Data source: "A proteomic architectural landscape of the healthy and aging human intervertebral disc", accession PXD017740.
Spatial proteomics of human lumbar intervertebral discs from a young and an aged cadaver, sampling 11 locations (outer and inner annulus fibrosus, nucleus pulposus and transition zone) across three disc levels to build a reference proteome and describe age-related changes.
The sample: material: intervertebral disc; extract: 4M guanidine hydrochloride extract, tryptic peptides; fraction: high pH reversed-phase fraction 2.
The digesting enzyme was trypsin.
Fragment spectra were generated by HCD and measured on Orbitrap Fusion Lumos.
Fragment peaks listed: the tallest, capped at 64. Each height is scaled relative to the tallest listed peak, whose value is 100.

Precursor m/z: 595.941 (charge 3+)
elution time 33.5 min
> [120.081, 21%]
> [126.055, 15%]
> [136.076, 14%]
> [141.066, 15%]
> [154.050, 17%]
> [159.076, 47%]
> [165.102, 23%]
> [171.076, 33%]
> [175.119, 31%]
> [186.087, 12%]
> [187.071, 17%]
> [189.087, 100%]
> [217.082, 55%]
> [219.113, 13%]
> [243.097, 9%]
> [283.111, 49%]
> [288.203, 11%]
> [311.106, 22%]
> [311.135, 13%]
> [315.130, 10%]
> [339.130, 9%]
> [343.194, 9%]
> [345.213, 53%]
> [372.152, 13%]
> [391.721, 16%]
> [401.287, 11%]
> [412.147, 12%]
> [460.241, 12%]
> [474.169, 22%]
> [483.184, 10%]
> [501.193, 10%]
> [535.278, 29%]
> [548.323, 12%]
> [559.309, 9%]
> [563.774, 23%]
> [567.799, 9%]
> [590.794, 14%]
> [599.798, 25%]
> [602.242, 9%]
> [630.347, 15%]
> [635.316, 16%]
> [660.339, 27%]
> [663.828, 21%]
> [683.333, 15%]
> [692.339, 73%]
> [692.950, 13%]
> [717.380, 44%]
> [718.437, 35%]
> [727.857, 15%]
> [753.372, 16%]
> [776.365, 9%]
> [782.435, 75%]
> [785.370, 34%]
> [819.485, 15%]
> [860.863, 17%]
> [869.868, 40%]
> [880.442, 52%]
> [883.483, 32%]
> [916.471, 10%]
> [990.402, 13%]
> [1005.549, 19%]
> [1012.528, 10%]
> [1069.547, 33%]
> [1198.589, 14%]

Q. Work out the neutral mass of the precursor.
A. Taking the proton mass 1.00728 off the m/z and then multiplying by 3 gives 1784.801 Da.

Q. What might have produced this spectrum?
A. SEDAGGAEGETPHM[+15.9949]LLR [firm]

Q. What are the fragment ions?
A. 175.119: y1 +R, 288.203: y2 +L, 401.287: y3 +L, 548.323: y4 +M[+15.9949], 343.194: y5 2+ +H, 782.435: y6 +P, 391.721: y6 2+, 883.483: y7 +T, 1012.528: y8 +E, 1069.547: y9 +G, 535.278: y9 2+, 1198.589: y10 +E, 599.798: y10 2+, 635.316: y11 2+ +A, 663.828: y12 2+ +G, 692.339: y13 2+ +G, 727.857: y14 2+ +A, 785.370: y15 2+ +D, 217.082: b2 +SE, 718.437: y6-CH4SO, 819.485: y7-CH4SO, 1005.549: y9-CH4SO, 567.799: y10-CH4SO 2+, 590.794: y10-H2O 2+, 660.339: y13-CH4SO 2+, 683.333: y13-H2O 2+, 753.372: y15-CH4SO 2+, 776.365: y15-H2O 2+, 189.087: a2, 159.076: DA-CO internal, 186.087: AGG internal, 187.071: DA internal, 315.130: GGAE internal

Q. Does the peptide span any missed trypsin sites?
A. None.

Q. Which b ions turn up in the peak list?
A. b2.

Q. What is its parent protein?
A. Proteoglycan 4 (PRG4, Q92954), residues 1094 to 1110.

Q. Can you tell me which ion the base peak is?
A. The peak at m/z 189.087 belongs to a2, i.e. the first 2 residues (SE), charge 1+, minus CO.